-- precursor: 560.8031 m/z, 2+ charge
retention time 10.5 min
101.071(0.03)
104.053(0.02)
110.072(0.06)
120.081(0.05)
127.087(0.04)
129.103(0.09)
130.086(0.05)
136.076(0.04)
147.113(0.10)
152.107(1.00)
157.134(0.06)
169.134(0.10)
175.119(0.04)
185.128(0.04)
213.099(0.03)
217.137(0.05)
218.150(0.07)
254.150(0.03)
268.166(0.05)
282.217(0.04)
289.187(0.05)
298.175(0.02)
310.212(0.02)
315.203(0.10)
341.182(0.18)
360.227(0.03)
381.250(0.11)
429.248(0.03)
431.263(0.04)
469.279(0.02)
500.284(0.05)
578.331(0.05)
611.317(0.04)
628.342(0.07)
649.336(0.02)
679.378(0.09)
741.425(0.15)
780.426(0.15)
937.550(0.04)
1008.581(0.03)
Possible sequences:
- SGK(+68.03)TTFAAAAK | 0.99
Modified residues: crotonylation on K3
Formula: C50H81N13O16
Calculated monoisotopic mass: 1119.5924 Da
Error: -0.7 ppm
Matched intensity: 29%
Backbone bonds with an ion: 8 of 10
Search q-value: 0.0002
Protein: Chaperone SurA (surA, P0ABZ8)
Taxon: Escherichia coli
Observed mass: 1119.592 Da
Stretches of unproven order: S1-K3
Labelled peaks: 120.081 immonium F; 129.103 y1-H2O; 130.086 y1-NH3; 147.113 y1; 218.150 y2; 289.187 y3; 341.182 b3; 360.227 y4; 431.263 y5; 578.331 y6; 679.378 y7; 780.426 y8

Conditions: Sample from Escherichia coli. Sample details: material: whole-cell protein; genotype: wild type; extract: crotonyl-lysine peptide enrichment. Protease for the digest: trypsin. The peptide ions were fragmented by HCD; the mass spectrometer was Q Exactive.